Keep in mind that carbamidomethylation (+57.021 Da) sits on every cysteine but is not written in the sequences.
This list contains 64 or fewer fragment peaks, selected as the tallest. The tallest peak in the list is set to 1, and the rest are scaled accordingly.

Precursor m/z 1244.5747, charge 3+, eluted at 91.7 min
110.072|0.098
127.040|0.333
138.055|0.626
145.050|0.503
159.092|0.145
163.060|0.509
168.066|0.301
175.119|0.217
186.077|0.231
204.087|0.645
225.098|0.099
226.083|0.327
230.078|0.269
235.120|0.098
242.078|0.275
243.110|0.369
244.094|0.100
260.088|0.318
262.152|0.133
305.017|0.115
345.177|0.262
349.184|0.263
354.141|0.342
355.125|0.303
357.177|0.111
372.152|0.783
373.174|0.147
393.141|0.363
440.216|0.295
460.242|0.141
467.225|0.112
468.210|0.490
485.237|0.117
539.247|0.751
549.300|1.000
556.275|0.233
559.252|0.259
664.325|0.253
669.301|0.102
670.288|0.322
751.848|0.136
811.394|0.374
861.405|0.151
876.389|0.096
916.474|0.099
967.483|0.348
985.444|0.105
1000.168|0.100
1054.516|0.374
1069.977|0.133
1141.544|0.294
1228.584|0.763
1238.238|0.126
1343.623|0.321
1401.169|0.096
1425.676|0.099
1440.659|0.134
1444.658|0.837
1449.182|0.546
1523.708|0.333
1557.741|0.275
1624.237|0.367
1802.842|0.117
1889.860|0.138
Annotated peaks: 175.119 [y1] | 262.152 [y2] | 349.184 [y3] | 549.300 [y5] | 664.325 [y6] | 811.394 [y7] | 967.483 [y9] | 1054.516 [y10] | 1141.544 [y11] | 1228.584 [y12] | 1343.623 [y13] | 1444.658 [y14] | 1557.741 [y15] | 1802.842 [y18] | 1889.860 [y19] | 1449.182 [y27(2+)] | 243.110 [b2] | 372.152 [b3] | 485.237 [b4] | 556.275 [b5] | 1440.659 [y27-17(2+)] | 225.098 [b2-18] | 226.083 [b2-17] | 354.141 [b3-18] | 355.125 [b3-17] | 467.225 [b4-18] | 468.210 [b4-17] | 539.247 [b5-17] | 669.301 [b6-18] | 670.288 [b6-17] | 1238.238 [parent-18(3+)] | 235.120 [PH internal] | 244.094 [NE internal] | 357.177 [NEI internal] | 110.072 [imm. H]
Sequence: QNEIAMFPHEVNHFFSGSTITDSSSGVFDSISSR isolated at M+1
ID confidence: probable, 85%
Modified residues: none
Elemental formula: C162H240N44O56S

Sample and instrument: The biological source of the sample is Homo sapiens. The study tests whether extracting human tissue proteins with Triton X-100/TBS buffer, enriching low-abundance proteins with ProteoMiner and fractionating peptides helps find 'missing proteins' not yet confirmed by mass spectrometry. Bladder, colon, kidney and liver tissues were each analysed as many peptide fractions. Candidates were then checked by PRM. The protease here was trypsin. Fragmentation used: HCD.